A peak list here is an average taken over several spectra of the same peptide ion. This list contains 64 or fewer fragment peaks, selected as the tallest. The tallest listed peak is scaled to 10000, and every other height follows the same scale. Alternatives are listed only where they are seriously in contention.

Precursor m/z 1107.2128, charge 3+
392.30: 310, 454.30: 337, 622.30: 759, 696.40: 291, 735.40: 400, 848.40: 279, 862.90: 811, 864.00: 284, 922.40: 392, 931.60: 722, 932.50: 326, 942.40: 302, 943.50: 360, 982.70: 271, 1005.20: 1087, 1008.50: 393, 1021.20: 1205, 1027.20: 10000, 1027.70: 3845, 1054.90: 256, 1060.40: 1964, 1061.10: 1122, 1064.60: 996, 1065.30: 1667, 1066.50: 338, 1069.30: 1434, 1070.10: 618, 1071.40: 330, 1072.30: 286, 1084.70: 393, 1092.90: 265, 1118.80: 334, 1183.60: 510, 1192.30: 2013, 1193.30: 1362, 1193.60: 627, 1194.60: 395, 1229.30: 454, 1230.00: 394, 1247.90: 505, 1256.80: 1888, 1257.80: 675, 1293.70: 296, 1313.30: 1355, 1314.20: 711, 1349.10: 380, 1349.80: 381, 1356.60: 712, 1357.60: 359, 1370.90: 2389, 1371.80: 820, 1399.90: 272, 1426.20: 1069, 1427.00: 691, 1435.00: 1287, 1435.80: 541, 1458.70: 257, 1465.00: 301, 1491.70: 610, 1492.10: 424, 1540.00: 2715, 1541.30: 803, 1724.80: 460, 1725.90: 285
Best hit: AGLPLQDLEFVQFHPTGIYGAGC(cam)LITEGC(cam)R [99%]
Modified residues: carbamidomethylation on C23 and carbamidomethylation on C29
Share of listed intensity explained: 63%
Species: Schizosaccharomyces pombe
Labelled peaks:
1027.20	y27+++
1540.00	y27++
1370.90	y24++
1192.30	y21++
1060.40	y19-NH3++ or y19-H2O++
1256.80	y22++
1065.30	y9
1069.30	y19++
1313.30	y23++
1435.00	y25++
1021.20	y27-H2O+++ or y27-NH3+++
1005.20	y18++
862.90	y16++
622.30	y5
931.60	y17++
1356.60	y12
1193.60	y11
1183.60	b11
1724.80	y16
1194.60	y11 M+1
1008.50	y8
922.40	y17-H2O++
1349.80	b25++
1357.60	y12 M+1
1465.00	b27++
1725.90	y16 M+1
848.40	y7
982.70	b18++
1458.70	b13

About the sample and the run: Organism: Schizosaccharomyces pombe. MS/MS fragmentation: CID. Fragment tolerance: 0.5 m/z.